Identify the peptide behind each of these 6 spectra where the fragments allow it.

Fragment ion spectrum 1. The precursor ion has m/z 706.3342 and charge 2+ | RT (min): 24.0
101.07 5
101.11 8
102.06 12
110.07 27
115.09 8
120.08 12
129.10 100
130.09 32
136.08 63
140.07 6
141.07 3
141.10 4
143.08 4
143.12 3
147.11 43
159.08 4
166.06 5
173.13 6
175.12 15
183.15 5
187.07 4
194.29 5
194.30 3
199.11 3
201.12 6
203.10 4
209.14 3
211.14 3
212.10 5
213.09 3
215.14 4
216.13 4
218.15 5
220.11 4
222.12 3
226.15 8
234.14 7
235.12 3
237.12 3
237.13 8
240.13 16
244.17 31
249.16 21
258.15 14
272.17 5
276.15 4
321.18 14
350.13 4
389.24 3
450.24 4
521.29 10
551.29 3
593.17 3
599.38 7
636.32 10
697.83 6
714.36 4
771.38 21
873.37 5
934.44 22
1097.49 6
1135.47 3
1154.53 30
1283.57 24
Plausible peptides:
  KEGYYGYTGAFR (99%)
Formula: C66H90N16O19
Matched intensity: 36%
Precursor neutral mass: 1410.654 Da
Order not shown by the fragments: T8-F11
Fragment matches: a1 101.11, imm E 102.06, imm F 120.08, imm Y 136.08, y1 175.12, b2-18 240.13, b2 258.15, EGY internal 350.13, y5 551.29, p-17(2+) 697.83, y6 714.36, y7 771.38, y8 934.44, y9 1097.49, y10 1154.53, y11 1283.57

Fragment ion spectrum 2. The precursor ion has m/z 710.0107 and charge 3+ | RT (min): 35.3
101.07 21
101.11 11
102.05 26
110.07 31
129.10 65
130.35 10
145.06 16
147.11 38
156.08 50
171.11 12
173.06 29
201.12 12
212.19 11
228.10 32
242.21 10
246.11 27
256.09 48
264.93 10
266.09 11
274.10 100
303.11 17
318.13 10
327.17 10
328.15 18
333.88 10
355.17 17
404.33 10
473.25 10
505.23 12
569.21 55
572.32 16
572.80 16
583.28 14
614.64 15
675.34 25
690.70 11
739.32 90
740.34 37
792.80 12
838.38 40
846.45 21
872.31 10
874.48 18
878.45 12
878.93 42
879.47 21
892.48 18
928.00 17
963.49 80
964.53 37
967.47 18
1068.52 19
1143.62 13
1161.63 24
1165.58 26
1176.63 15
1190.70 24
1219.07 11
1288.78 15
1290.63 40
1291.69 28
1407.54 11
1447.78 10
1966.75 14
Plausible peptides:
  DGTVTVRYAPTEVGLHEM[Oxidation]H (90%)
Formula: C91H142N26O31S
Matched intensity: 45%
Precursor neutral mass: 2127.010 Da
Order not shown by the fragments: D1-G2, V4-A9, P10-E12, G14-L15, H16-E17
Fragment matches: imm E 102.05, imm H 110.07, a2 145.06, y1 156.08, GL internal 171.11, b2 173.06, TV internal 201.12, a3 246.11, b3-18 256.09, b3 274.10, y2 303.11, PTE internal 328.15, y4 569.21, y10(2+) 583.28, y6 739.32, y7 838.38, b9 963.49, b12 1290.63

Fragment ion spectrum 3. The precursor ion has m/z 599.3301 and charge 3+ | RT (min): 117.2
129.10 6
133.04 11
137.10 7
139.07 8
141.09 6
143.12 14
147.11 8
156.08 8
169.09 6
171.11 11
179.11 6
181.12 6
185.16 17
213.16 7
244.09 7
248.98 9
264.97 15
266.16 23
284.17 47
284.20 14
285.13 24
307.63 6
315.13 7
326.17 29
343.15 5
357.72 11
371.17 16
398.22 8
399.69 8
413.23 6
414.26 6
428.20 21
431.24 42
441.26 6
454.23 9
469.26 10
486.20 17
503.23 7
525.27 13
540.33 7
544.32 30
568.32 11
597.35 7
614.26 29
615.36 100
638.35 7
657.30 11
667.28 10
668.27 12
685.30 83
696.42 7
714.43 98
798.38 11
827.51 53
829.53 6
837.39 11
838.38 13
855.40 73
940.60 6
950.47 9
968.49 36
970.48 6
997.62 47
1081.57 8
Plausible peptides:
  C[Carbamidomethyl]PLDQAIGLLVAIFHK picked at isotope +1 (90%)
Formula: C83H135N21O21S
Matched intensity: 86%
Precursor neutral mass: 1794.968 Da (M+1 peak)
Order not shown by the fragments: C1-L3
Fragment matches: y1-18 129.10, a1 133.04, IG-28 internal 143.12, y1 147.11, IG internal 171.11, LV-28 internal 185.16, LV internal 213.16, DQ internal 244.09, y2-18 266.16, y2 284.17, IGL internal 284.20, FH internal 285.13, DQA internal 315.13, PLD internal 326.17, y6(2+) 357.72, b3 371.17, IFH internal 398.22, y3-18 413.23, y7(2+) 414.26, y3 431.24, PLDQ internal 454.23, AIFH internal 469.26, b4 486.20, PLDQA internal 525.27, y4 544.32, b5 614.26, y5 615.36, PLDQAI internal 638.35, a6 657.30, b6-18 667.28, b6-17 668.27, b6 685.30, y6 714.43, b7 798.38, y7 827.51, b8-18 837.39, b8-17 838.38, b8 855.40, y8 940.60, b9-18 950.47, b9 968.49, y9 997.62, b10 1081.57

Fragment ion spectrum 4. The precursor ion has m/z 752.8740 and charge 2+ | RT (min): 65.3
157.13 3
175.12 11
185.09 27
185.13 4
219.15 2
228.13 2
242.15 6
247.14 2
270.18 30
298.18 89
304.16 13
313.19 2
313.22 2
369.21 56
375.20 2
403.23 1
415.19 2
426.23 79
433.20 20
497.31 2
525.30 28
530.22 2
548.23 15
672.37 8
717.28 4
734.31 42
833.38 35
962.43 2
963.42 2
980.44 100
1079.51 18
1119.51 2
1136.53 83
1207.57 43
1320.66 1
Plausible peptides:
  [Acetyl]-AALAGVFVWDEER (99%)
Formula: C69H101N17O21
Matched intensity: 100%
Precursor neutral mass: 1503.733 Da
Order not shown by the fragments: A1-A2
Fragment matches: AL-28 internal 157.13, y1 175.12, b2 185.09, AL internal 185.13, VF-28 internal 219.15, AGV internal 228.13, LAG internal 242.15, VF internal 247.14, a3 270.18, b3 298.18, y2 304.16, ALAG internal 313.19, b4 369.21, AGVF internal 375.20, GVFV internal 403.23, y3-18 415.19, b5 426.23, y3 433.20, a6 497.31, b6 525.30, y4-18 530.22, y4 548.23, b7 672.37, y5-17 717.28, y5 734.31, y6 833.38, y7-18 962.43, y7-17 963.42, y7 980.44, y8 1079.51, y9-17 1119.51, y9 1136.53, y10 1207.57, y11 1320.66

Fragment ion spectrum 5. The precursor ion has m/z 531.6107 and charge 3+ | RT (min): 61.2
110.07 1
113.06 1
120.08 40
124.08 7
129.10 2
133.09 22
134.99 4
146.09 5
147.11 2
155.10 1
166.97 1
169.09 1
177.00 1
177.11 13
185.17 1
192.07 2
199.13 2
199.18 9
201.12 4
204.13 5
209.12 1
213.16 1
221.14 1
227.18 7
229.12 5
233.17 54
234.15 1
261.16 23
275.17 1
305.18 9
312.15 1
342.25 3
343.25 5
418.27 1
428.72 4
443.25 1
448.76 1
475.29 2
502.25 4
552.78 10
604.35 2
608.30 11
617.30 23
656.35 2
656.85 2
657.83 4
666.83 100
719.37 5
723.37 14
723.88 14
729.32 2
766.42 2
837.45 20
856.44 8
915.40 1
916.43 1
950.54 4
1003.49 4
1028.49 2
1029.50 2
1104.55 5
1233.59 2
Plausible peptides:
  FLVETFHDWITGK (99%)
Formula: C77H109N17O20
Matched intensity: 73%
Precursor neutral mass: 1591.810 Da
Order not shown by the fragments: none
Fragment matches: imm H 110.07, imm F 120.08, y1-18 129.10, y1 147.11, LV-28 internal 185.17, y4-17(2+) 201.12, y2 204.13, LV internal 213.16, VE internal 229.12, a2 233.17, b2 261.16, y3 305.18, y4 418.27, y7(2+) 428.72, LVET internal 443.25, y8(2+) 502.25, y9(2+) 552.78, y5 604.35, y10-18(2+) 608.30, y10(2+) 617.30, y11-18(2+) 657.83, y11(2+) 666.83, y6 719.37, y12(2+) 723.37, y12(2+)+i 723.88, y7 856.44, y8 1003.49, y9 1104.55, y10 1233.59

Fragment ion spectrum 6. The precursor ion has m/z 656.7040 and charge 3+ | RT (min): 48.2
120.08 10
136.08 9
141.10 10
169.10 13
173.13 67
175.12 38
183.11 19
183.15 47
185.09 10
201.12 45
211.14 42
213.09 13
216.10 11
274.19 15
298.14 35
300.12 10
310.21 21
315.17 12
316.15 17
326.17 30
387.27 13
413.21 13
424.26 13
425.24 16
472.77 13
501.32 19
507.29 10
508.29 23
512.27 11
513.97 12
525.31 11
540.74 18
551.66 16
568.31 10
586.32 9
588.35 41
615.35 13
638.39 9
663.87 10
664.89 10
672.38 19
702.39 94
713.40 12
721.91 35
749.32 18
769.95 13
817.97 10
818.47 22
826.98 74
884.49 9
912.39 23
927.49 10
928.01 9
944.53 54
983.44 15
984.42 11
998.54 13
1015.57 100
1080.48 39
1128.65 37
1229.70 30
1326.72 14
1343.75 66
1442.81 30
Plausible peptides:
  LSDPIVNTLAKN[Deamidated]SNLVRL (50%)
  LSDPIVNTLAKNSN[Deamidated]LVRL (40%)
Too few site-determining ions to place the modification firmly.
Precursor neutral mass: 1967.090 Da
Fragment matches, taking the likeliest candidate: a2 173.13, b2-18 183.11, b2 201.12, b3-18 298.14, b3 316.15, y3 387.27, y8(2+) 472.77, y9(2+) 508.29, y15(3+) 551.66, b11-17(2+) 568.31, y11(2+) 615.35, y12-17(2+) 663.87, y12(2+) 672.38, y13-17(2+) 713.40, y13(2+) 721.91, y14-17(2+) 769.95, y15-18(2+) 817.97, y15-17(2+) 818.47, y15(2+) 826.98, y16(2+) 884.49, y17(2+) 928.01, y8 944.53, y9-17 998.54, y9 1015.57, y10 1128.65, y11 1229.70, y12-17 1326.72, y12 1343.75, y13 1442.81

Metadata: Sample: Homo sapiens. Fragmentation type: HCD.